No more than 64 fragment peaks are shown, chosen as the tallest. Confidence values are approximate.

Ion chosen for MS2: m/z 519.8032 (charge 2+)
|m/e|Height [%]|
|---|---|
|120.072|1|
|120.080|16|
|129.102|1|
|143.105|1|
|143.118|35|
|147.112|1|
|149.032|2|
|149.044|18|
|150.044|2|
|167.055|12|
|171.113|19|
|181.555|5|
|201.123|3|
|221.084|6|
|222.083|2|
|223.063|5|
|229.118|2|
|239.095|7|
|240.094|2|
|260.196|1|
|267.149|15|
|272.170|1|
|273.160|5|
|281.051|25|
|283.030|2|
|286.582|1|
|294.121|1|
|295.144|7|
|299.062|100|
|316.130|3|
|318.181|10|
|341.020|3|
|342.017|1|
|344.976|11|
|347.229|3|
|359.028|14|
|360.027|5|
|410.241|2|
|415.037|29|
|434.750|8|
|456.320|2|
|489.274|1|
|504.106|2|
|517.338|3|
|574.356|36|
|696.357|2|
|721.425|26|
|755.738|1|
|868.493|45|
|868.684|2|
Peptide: AVFFGGLSIK, probability 99%
Calculated monoisotopic mass: 1037.5910 Da | Precursor error: +0.8 ppm | Bond coverage: 7 of 9 | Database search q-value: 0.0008 | Protein: Spliceosome RNA helicase Ddx39b (Ddx39b, Q9Z1N5) | Protein positions: 146-155 | Cleavage: one end was not made by the enzyme | Order not shown by the fragments: A1-V2, G6-L7
Peak identities:
* 868.493 = y8
* 574.356 = y6
* 143.118 = a2
* 721.425 = y7
* 171.113 = b2
* 120.080 = imm F
* 318.181 = b3
* 434.750 = y8++
* 517.338 = y5
* 347.229 = y3
* 260.196 = y2
* 147.112 = y1
* 129.102 = y1-H2O

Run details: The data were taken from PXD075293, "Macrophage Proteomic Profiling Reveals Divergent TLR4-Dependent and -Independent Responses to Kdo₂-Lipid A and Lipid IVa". This one is from Mus musculus. The sample: strain: immortalized bone-marrow-derived macrophages (iBMDM); material: cells; genotype: wild type; treatment: Pam3CSK4 priming then transfected Kdo2-lipid A (double stimulation); time: 6 h priming then 24 h transfection. The sample was digested using trypsin. Data were collected with HCD fragmentation on LTQ Orbitrap Elite.